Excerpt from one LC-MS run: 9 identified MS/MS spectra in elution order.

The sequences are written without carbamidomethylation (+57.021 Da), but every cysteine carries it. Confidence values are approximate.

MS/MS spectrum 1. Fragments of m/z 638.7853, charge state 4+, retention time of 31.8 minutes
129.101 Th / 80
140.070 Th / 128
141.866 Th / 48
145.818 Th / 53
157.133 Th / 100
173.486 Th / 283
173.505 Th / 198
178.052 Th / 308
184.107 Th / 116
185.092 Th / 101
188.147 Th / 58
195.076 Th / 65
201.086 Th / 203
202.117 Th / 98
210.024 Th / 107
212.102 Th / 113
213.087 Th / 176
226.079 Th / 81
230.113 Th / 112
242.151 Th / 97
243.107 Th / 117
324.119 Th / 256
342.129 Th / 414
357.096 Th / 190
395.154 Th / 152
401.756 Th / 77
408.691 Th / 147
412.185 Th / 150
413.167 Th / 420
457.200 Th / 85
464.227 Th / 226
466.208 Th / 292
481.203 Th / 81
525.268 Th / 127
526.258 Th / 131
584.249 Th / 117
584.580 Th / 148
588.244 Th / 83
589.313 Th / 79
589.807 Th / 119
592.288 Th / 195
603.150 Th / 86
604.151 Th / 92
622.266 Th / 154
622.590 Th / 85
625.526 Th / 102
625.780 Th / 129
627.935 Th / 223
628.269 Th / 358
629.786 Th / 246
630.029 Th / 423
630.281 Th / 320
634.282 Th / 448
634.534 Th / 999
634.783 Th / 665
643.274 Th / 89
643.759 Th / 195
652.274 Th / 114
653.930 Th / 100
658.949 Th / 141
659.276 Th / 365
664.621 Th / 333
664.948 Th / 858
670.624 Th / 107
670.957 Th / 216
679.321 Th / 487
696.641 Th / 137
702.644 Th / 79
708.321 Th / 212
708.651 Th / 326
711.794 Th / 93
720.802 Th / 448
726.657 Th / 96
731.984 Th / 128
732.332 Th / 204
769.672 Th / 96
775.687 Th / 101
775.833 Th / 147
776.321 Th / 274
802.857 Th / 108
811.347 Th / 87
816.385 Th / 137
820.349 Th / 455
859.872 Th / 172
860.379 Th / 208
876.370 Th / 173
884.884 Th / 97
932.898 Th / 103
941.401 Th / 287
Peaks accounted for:
464.227 → y(4)
592.288 → y(5)
679.321 → y(6)
816.385 → y(7)
408.691 → y(7)^2+
466.208 → y(8)^2+
588.244 → y(10)^2+
652.274 → y(11)^2+
720.802 → y(12)^2+
820.349 → y(14)^2+
941.401 → y(16)^2+
627.935 → y(16)^3+
670.624 → y(17)^3+
708.321 → y(18)^3+
230.113 → b(2)
457.200 → y(8)-H2O^2+
643.274 → y(11)-H2O^2+
643.759 → y(11)-NH3^2+
711.794 → y(12)-H2O^2+
775.833 → y(13)-H2O^2+
776.321 → y(13)-NH3^2+
811.347 → y(14)-H2O^2+
932.898 → y(16)-NH3^2+
212.102 → b(2)-H2O
213.087 → b(2)-NH3
342.129 → b(3)-NH3
412.185 → b(4)-H2O
413.167 → b(4)-NH3
525.268 → b(5)-H2O
526.258 → b(5)-NH3
802.857 → b(14)-NH3^2+
859.872 → b(15)-H2O^2+
202.117 → a(2)
634.282 → p-H2O^4+
634.534 → p-NH3^4+
201.086 → internal EA
242.151 → internal LQ
628.269 → y(16)^3+ iso1
634.783 → p-NH3^4+ iso1
670.957 → y(17)^3+ iso1
708.651 → y(18)^3+ iso1
860.379 → b(15)-H2O^2+ iso1
Plausible peptides:
* QTEALQNQAQHQEDDHSQMGTR: near certain
Elemental formula: C100H158N36O41S
Bond coverage: 13 of 21

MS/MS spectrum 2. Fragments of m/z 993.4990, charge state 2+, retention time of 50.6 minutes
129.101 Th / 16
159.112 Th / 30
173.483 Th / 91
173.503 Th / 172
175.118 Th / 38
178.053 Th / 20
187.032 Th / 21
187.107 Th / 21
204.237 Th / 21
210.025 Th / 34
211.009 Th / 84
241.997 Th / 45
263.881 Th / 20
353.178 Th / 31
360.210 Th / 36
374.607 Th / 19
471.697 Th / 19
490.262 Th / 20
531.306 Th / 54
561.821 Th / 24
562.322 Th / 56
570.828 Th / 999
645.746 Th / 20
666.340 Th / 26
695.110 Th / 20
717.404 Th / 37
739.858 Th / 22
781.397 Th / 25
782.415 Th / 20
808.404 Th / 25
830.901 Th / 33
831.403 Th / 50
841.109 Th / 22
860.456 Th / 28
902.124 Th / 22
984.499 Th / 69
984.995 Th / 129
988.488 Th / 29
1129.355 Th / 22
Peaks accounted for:
175.118 → y(1)
490.262 → y(4)
808.404 → y(14)^2+
353.178 → b(3)-H2O
739.858 → b(13)-H2O^2+
984.499 → p-H2O^2+
984.995 → p-H2O^2+ iso1
Plausible peptides:
* ELQAANENKQQELESVR: very likely
Elemental formula: C81H136N26O32
Bond coverage: 3 of 16

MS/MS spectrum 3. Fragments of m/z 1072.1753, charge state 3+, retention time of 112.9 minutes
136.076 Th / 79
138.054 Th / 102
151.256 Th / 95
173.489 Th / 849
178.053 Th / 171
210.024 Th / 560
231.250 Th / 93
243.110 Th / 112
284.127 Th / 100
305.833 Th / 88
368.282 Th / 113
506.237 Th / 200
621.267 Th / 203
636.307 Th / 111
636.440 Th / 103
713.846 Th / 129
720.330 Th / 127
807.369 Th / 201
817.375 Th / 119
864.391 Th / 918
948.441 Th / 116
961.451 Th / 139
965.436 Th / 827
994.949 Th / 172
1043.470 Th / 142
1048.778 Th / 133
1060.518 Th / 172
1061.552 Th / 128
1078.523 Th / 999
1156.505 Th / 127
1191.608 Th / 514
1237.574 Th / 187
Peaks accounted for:
506.237 → y(4)
621.267 → y(5)
720.330 → y(6)
807.369 → y(7)
864.391 → y(8)
965.436 → y(9)
1078.523 → y(10)
1191.608 → y(11)
1237.574 → b(12)
1060.518 → y(10)-H2O
817.375 → b(16)-H2O^2+
243.110 → internal NQ
Plausible peptides:
* GTEGHQGPLTCVATNQDGSLILTGSVDCQAK: very likely
Elemental formula: C131H216N40O50S2
Bond coverage: 9 of 30

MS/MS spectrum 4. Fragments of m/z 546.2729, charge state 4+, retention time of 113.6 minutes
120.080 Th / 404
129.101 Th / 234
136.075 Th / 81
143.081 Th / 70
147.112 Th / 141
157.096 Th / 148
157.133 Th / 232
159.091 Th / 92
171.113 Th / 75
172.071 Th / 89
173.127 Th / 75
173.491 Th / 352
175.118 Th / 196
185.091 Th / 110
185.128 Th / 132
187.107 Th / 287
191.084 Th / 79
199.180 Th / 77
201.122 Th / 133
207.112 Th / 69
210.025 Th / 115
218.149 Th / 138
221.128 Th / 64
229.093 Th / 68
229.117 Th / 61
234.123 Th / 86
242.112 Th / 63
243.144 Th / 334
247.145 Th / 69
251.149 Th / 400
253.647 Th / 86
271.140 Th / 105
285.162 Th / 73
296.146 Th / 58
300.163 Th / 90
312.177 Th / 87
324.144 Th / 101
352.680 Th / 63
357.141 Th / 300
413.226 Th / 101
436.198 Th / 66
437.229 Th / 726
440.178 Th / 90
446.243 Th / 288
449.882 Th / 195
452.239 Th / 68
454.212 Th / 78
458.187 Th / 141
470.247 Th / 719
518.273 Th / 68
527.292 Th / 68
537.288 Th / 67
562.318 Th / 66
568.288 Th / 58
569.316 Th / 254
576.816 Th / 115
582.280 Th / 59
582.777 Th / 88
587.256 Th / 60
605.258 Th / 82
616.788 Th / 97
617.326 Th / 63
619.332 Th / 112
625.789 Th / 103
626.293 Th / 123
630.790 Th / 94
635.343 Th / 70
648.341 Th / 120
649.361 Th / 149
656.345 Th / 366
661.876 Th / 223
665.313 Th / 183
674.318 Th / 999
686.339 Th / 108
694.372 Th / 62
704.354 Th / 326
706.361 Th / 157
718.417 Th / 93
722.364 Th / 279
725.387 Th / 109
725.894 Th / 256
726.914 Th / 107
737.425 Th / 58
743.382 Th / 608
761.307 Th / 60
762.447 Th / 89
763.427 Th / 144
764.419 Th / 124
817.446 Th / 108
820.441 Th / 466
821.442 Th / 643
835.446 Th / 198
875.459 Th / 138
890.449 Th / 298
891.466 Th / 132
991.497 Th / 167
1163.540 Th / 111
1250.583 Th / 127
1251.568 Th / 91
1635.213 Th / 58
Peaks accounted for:
175.118 → y(1)
312.177 → y(2)
413.226 → y(3)
207.112 → y(3)^2+
470.247 → y(4)
569.316 → y(5)
285.162 → y(5)^2+
656.345 → y(6)
743.382 → y(7)
890.449 → y(8)
991.497 → y(9)
1163.540 → y(11)
582.280 → y(11)^2+
1250.583 → y(12)
625.789 → y(12)^2+
674.318 → y(13)^2+
449.882 → y(13)^3+
251.149 → b(2)
437.229 → b(3)
722.364 → b(6)
835.446 → b(7)
452.239 → y(4)-H2O
616.788 → y(12)-H2O^2+
665.313 → y(13)-H2O^2+
617.326 → b(5)-H2O
704.354 → b(6)-H2O
352.680 → b(6)-H2O^2+
817.446 → b(7)-H2O
694.372 → a(6)
129.101 → internal VG-CO
157.096 → internal VG
173.127 → internal SL-CO
185.091 → internal PS
187.107 → internal SV
201.122 → internal SL
242.112 → internal PSG
324.144 → internal HW
357.141 → internal PSGD
458.187 → internal PSGDT
605.258 → internal PSGDTF
120.080 → Imm-F
159.091 → Imm-W
626.293 → y(12)^2+ iso1
Plausible peptides:
* LHWPTSLPSGDTFSSVGTHR: near certain
Elemental formula: C97H144N28O30
Bond coverage: 15 of 19

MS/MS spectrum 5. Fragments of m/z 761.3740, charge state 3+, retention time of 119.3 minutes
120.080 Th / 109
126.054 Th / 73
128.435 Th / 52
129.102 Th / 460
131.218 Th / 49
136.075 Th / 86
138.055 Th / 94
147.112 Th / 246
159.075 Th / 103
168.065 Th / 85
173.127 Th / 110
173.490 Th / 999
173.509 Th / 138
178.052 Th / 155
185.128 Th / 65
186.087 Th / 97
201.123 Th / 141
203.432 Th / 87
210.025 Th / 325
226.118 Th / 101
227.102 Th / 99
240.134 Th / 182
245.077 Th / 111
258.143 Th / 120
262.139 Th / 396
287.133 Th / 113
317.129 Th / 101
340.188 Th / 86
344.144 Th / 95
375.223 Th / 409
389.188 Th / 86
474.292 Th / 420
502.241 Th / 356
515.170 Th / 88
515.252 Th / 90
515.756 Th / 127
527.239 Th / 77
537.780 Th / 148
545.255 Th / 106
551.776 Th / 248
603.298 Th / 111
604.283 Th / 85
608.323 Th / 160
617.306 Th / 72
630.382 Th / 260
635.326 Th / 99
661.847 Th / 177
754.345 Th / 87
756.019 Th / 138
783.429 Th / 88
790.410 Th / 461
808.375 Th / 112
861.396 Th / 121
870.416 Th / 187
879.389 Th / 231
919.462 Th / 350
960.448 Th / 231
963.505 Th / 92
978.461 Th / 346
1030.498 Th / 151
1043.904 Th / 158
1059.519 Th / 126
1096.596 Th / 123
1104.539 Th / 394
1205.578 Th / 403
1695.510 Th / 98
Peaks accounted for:
147.112 → y(1)
262.139 → y(2)
375.223 → y(3)
474.292 → y(4)
630.382 → y(6)
790.410 → y(7)
919.462 → y(8)
1104.539 → y(10)
1205.578 → y(11)
603.298 → y(11)^2+
258.143 → b(2)
389.188 → b(3)
635.326 → b(5)
879.389 → b(7)
978.461 → b(8)
129.102 → y(1)-H2O
1030.498 → y(9)-NH3
515.252 → y(9)-H2O^2+
515.756 → y(9)-NH3^2+
240.134 → b(2)-H2O
186.087 → b(3)-H2O^2+
617.306 → b(5)-H2O
861.396 → b(7)-H2O
960.448 → b(8)-H2O
1059.519 → b(9)-H2O
159.075 → internal TG
173.127 → internal VT-CO
201.123 → internal VT
245.077 → internal DE
287.133 → internal TGQ
317.129 → internal CGV
344.144 → internal VDE
120.080 → Imm-F
Plausible peptides:
* EKMFVDEVVTGQECGVVLDK: near certain
Elemental formula: C98H160N24O34S2
Bond coverage: 14 of 19

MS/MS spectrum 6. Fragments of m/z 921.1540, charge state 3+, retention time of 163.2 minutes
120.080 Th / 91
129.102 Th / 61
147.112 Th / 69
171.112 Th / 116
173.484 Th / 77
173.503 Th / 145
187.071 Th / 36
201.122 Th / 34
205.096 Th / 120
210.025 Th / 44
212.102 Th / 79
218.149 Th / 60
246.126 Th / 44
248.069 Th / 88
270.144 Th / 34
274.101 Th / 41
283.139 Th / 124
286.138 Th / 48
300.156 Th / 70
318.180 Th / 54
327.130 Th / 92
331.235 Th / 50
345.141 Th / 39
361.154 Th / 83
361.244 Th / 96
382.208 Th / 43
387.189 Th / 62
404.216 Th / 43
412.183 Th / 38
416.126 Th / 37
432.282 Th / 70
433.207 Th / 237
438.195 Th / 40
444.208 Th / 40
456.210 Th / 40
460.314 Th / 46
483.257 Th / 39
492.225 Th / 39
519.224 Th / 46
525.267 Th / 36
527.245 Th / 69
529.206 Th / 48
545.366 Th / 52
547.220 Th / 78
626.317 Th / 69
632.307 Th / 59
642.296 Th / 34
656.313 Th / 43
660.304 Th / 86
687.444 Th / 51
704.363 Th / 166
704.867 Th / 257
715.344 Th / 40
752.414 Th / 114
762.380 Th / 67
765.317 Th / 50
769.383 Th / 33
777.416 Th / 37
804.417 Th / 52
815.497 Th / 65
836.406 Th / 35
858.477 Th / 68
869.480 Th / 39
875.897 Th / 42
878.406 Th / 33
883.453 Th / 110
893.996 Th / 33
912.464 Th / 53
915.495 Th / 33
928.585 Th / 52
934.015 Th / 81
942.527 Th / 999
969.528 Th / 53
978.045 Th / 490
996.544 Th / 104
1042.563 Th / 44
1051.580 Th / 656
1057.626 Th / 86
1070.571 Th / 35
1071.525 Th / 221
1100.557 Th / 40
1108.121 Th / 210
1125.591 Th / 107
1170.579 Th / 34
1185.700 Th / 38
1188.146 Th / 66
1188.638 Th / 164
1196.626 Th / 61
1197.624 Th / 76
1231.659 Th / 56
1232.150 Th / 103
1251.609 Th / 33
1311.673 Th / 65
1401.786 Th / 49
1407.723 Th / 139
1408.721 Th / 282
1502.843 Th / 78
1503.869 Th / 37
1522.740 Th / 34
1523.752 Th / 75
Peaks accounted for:
147.112 → y(1)
218.149 → y(2)
331.235 → y(3)
432.282 → y(4)
545.366 → y(5)
687.444 → y(7)
815.497 → y(8)
928.585 → y(9)
1057.626 → y(10)
1401.786 → y(13)
1502.843 → y(14)
858.477 → y(16)^2+
893.996 → y(17)^2+
942.527 → y(18)^2+
978.045 → y(19)^2+
1051.580 → y(20)^2+
1108.121 → y(21)^2+
1188.146 → y(22)^2+
1231.659 → y(23)^2+
883.453 → y(25)^3+
171.112 → b(2)
300.156 → b(3)
387.189 → b(4)
547.220 → b(5)
660.304 → b(6)
878.406 → b(8)
129.102 → y(1)-H2O
201.122 → y(2)-NH3
934.015 → y(18)-NH3^2+
969.528 → y(19)-NH3^2+
1042.563 → y(20)-H2O^2+
529.206 → b(5)-H2O
642.296 → b(6)-H2O
519.224 → a(5)
632.307 → a(6)
187.071 → internal GE
248.069 → internal SC
274.101 → internal GES
283.139 → internal PAN
361.154 → internal SCI
382.208 → internal PANV
483.257 → internal PANVT
492.225 → internal CIFA
120.080 → Imm-F
1188.638 → y(22)^2+ iso1
1232.150 → y(23)^2+ iso1
Plausible peptides:
* LGESCIFAPANVTSEKEIQAALTLAK: near certain
Elemental formula: C121H201N31O40S
Bond coverage: 21 of 25
Likely interfering peptide: FGIDPNAELMYEVTLK [z=2] - b(2) 205.096, b(3) 318.180, y(3) 361.244, b(4) 433.207, y(4) 460.314, b(7) 715.344, y(6) 752.414, y(8) 996.544, y(9) 1125.591, y(10) 1196.626, y(12) 1407.723, y(13) 1522.740

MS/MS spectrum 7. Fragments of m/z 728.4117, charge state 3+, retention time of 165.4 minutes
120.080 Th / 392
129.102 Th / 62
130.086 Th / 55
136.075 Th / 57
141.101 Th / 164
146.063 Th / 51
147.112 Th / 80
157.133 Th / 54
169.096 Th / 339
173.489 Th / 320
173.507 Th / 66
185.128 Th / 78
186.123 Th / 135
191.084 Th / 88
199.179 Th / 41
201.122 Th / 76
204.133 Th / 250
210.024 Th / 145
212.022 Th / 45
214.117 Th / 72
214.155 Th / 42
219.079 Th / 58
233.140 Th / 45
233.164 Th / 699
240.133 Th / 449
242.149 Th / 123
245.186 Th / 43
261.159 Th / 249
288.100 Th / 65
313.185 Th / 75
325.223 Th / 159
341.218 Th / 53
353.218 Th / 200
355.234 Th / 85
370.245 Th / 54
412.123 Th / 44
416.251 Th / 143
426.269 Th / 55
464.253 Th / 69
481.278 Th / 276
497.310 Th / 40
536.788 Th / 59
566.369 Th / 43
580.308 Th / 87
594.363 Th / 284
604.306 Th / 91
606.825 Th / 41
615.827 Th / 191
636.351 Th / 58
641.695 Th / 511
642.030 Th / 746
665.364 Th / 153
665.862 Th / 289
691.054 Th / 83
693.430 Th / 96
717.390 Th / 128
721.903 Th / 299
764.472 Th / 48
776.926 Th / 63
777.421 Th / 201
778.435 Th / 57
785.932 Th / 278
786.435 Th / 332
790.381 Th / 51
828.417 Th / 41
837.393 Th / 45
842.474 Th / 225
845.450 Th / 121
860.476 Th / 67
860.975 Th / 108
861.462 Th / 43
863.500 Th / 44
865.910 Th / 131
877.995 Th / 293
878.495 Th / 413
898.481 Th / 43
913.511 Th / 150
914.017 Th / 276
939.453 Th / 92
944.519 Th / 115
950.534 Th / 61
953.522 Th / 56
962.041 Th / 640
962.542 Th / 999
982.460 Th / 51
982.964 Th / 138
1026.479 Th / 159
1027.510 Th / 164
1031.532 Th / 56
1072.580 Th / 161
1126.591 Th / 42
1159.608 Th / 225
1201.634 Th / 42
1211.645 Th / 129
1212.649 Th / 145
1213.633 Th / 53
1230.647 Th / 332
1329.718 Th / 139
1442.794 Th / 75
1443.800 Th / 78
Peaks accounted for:
147.112 → y(1)
204.133 → y(2)
604.306 → y(5)
717.390 → y(6)
845.450 → y(7)
944.519 → y(8)
1072.580 → y(10)
536.788 → y(10)^2+
1159.608 → y(11)
580.308 → y(11)^2+
1230.647 → y(12)
615.827 → y(12)^2+
1329.718 → y(13)
665.364 → y(13)^2+
1442.794 → y(14)
721.903 → y(14)^2+
785.932 → y(15)^2+
842.474 → y(16)^2+
877.995 → y(17)^2+
913.511 → y(18)^2+
962.041 → y(19)^2+
641.695 → y(19)^3+
261.159 → b(2)
129.102 → y(1)-H2O
130.086 → y(1)-NH3
186.123 → y(2)-H2O
828.417 → y(7)-NH3
464.253 → y(8)-NH3^2+
606.825 → y(12)-H2O^2+
776.926 → y(15)-H2O^2+
777.421 → y(15)-NH3^2+
953.522 → y(19)-NH3^2+
233.164 → a(2)
240.133 → internal PAA
313.185 → internal ALQ
341.218 → internal QLV
353.218 → internal PAAL
355.234 → internal LQL
426.269 → internal ALQL
481.278 → internal PAALQ
594.363 → internal PAALQL
120.080 → Imm-F
642.030 → y(19)^3+ iso1
786.435 → y(15)^2+ iso1
878.495 → y(17)^2+ iso1
914.017 → y(18)^2+ iso1
962.542 → y(19)^2+ iso1
1443.800 → y(14) iso1
Plausible peptides:
* IFPAALQLVASGAVQLREDGK: near certain
Elemental formula: C98H163N27O29
Bond coverage: 16 of 20

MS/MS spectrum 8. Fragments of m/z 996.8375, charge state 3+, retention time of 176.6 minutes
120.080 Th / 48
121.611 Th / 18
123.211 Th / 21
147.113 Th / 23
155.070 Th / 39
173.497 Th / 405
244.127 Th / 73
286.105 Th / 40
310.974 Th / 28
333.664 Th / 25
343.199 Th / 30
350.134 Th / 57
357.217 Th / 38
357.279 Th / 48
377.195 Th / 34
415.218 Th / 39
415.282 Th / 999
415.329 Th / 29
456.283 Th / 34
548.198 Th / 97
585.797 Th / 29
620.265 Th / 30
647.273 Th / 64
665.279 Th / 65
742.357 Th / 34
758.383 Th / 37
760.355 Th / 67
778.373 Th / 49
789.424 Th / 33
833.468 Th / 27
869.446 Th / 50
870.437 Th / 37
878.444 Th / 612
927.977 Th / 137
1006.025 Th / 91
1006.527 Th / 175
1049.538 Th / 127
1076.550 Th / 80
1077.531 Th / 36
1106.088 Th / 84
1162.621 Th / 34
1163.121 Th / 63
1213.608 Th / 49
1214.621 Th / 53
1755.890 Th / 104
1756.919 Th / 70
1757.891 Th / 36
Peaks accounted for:
377.195 → y(3)
789.424 → y(7)
1076.550 → y(10)
1213.608 → y(11)
1755.890 → y(17)
878.444 → y(17)^2+
927.977 → y(18)^2+
1006.025 → y(20)^2+
1049.538 → y(21)^2+
1106.088 → y(22)^2+
1162.621 → y(23)^2+
665.279 → b(6)
778.373 → b(7)
869.446 → y(17)-H2O^2+
286.105 → b(3)-H2O
548.198 → b(5)-H2O
647.273 → b(6)-H2O
760.355 → b(7)-H2O
1757.891 → b(18)-H2O
343.199 → internal SGVV
350.134 → internal SFD
357.217 → internal LSGV
120.080 → Imm-F
1006.527 → y(20)^2+ iso1
1163.121 → y(23)^2+ iso1
1214.621 → y(11) iso1
Plausible peptides:
* ESSFDVILSGVVPGSTSLHSAEVLAEMAR: very likely
Elemental formula: C129H210N34O45S
Bond coverage: 10 of 28

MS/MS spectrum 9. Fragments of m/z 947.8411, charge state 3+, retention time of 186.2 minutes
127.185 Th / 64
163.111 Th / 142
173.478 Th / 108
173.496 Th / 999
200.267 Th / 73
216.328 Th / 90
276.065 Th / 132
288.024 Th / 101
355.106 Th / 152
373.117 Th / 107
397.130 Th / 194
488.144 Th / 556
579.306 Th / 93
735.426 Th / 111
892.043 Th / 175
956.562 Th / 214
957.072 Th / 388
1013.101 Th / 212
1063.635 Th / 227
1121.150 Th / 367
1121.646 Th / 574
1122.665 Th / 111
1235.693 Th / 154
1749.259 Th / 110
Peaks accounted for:
892.043 → y(16)^2+
956.562 → y(17)^2+
1013.101 → y(18)^2+
1063.635 → y(19)^2+
1121.150 → y(20)^2+
373.117 → b(3)
488.144 → b(4)
355.106 → b(3)-H2O
1121.646 → y(20)^2+ iso1
Plausible peptides:
* (-17.03)-QTCDLDTLESLLLTAADRPKPLLFK: very likely
Elemental formula: C127H209N31O40S
Bond coverage: 7 of 24

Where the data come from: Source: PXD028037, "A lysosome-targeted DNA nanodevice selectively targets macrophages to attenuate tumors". The analysed material came from Mus musculus. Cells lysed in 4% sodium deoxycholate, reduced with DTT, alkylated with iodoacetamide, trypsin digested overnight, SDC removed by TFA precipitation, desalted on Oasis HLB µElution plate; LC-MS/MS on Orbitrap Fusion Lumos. The peptides come from proteins digested with trypsin. Which instrument and fragmentation? Orbitrap Fusion Lumos and HCD.